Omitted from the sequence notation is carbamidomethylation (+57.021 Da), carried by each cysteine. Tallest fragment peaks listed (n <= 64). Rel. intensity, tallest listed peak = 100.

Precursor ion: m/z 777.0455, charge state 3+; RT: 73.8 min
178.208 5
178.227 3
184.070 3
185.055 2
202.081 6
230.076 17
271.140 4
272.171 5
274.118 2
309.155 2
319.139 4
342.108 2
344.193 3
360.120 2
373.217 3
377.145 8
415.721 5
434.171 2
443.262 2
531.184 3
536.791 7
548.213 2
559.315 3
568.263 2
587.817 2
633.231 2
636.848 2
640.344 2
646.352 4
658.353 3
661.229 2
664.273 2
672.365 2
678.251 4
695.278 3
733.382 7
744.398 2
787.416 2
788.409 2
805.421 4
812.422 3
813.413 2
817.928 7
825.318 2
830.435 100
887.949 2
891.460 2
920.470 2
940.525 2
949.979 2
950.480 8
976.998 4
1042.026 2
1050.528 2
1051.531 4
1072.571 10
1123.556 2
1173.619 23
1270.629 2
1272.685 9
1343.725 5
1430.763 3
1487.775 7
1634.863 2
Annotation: y8 (830.435), y10 (1173.619), b2 (230.076), y9 (1072.571), y11 (1272.685), b3 (377.145), y7 (733.382), y15++ (817.928), y14 (1487.775), y9++ (536.791), a2 (202.081), y8++ (415.721), y2 (272.171), y12 (1343.725), int(FGN) (319.139), b6-NH3 (678.251), y6 (646.352), y18++ (976.998), y8-H2O (812.422), int(TK(+114.04)) (344.193), y13 (1430.763), b6 (695.278), y5 (559.315), y3 (373.217), b5-NH3 (531.184), y8-NH3 (813.413), y19++ (1050.528), y15 (1634.863), y14++ (744.398), y11++ (636.848), y16++ (891.460), int(VTK(+114.04)) (443.262), b4 (434.171), b3-NH3 (360.120), b5 (548.213), b7-NH3 (825.318), y19-NH3++ (1042.026), y12++ (672.365)
Likeliest peptide: NDFGNFFGSAVTK(+114.04)PSSSVTPR
Certainty: secure
Cleavages seen: 17 of 20
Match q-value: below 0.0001
Protein match: Zinc finger CCCH domain-containing protein 7A (ZC3H7A, Q8IWR0)
Organism: Homo sapiens
Residues whose order the peaks leave open: N1-D2, S17-V18, P20-R21

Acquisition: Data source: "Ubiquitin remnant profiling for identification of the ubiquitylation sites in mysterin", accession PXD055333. Source species: Homo sapiens. Sample conditions: strain: HEK293T; material: cells; genotype: mysterin RING finger mutant (H4014N) overexpression; extract: K-ε-GG ubiquitin remnant peptide enrichment. The protein sample was treated with trypsin for digestion. Fragmentation was carried out by HCD, with Orbitrap Fusion Lumos as the instrument.